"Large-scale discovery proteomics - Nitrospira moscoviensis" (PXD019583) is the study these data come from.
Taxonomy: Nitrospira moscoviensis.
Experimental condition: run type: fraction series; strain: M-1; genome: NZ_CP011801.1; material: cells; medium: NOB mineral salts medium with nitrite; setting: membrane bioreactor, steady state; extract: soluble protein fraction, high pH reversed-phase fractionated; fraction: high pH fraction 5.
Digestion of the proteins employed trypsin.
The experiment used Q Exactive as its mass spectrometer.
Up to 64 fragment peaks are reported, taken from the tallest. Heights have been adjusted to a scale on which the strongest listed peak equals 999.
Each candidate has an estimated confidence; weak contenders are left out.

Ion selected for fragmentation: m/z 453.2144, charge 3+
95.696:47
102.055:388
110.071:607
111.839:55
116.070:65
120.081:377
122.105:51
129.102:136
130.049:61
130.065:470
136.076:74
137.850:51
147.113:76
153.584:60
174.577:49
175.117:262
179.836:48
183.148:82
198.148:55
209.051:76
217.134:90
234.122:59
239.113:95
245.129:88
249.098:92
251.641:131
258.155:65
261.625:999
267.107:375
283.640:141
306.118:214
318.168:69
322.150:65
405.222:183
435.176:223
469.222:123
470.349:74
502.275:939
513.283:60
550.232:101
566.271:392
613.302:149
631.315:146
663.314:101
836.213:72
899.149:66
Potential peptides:
1) HEWPIEPFM(ox)R 99%
PTMs: oxidation on M9
Molecular formula: C63H88N16O16S
Calculated monoisotopic mass: 1356.6285 Da
Intensity explained: 59%
Measured neutral mass: 1356.621 Da
Marked peaks:
ion	m/z
immonium E	102.055
immonium H	110.071
immonium F	120.081
y1	175.117
a2	239.113
b2-H2O	249.098
y4-CH4SO²⁺	251.641
y2-CH4SO	258.155
b2	267.107
y4²⁺	283.640
y2	322.150
y3-CH4SO	405.222
b3-H2O	435.176
y3	469.222
y4-CH4SO	502.275
b4	550.232
y4	566.271
y5-CH4SO	631.315
b5	663.314